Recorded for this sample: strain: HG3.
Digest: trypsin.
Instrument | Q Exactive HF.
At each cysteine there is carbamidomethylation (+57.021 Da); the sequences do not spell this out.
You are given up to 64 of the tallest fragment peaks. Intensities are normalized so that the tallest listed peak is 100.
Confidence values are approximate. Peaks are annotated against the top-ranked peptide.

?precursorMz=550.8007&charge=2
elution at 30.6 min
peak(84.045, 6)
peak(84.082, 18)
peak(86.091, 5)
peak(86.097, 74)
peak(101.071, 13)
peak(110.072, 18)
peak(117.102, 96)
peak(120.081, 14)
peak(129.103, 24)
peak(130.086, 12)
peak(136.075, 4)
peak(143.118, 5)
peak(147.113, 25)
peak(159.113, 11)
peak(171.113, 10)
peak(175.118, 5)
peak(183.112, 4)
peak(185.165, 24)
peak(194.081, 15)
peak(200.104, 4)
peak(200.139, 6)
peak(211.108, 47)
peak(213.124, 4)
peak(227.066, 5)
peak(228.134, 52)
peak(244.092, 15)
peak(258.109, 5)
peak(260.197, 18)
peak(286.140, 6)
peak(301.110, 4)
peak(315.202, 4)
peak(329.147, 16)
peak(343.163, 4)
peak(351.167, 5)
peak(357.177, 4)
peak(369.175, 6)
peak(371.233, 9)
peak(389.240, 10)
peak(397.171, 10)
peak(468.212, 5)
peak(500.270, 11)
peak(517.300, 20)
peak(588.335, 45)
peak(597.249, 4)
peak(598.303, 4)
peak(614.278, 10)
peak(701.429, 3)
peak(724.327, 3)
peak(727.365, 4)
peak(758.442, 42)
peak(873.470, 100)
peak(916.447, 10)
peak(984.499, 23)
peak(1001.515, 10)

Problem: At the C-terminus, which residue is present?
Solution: That is lysine (K).

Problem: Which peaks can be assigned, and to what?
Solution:
immonium E-H2O	84.045
immonium K-NH3	84.082
immonium L/I	86.097
immonium Q	101.071
y1-H2O	129.103
y1-NH3	130.086
int. GL-CO	143.118
y1	147.113
int. GL	171.113
int. AQ	200.104
a2	200.139
b2-NH3	211.108
b2	228.134
int. QD	244.092
int. QE	258.109
y2	260.197
int. DGL	286.140
int. AQE	329.147
b3	343.163
int. DGLA	357.177
y3-H2O	371.233
y3	389.240
y4-NH3	500.270
y4	517.300
y5	588.335
y7	758.442
y8	873.470
y9-NH3	984.499

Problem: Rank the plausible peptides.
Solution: VQDGLAQEIK (99%)

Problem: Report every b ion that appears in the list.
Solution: b2 and b3.

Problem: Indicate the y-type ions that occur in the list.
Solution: y1, y2, y3, y4, y5, y7 and y8.

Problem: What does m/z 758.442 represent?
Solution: That peak, m/z 758.442, is y7: the last 7 residues (GLAQEIK), charge 1+.

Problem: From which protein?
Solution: 3-hydroxyacyl-CoA dehydrogenase C-terminal domain-containing protein (NS220_18895, A0A147EI35, Microbacterium testaceum), residues 108 to 117 (other genes whose proteins hold it: 4).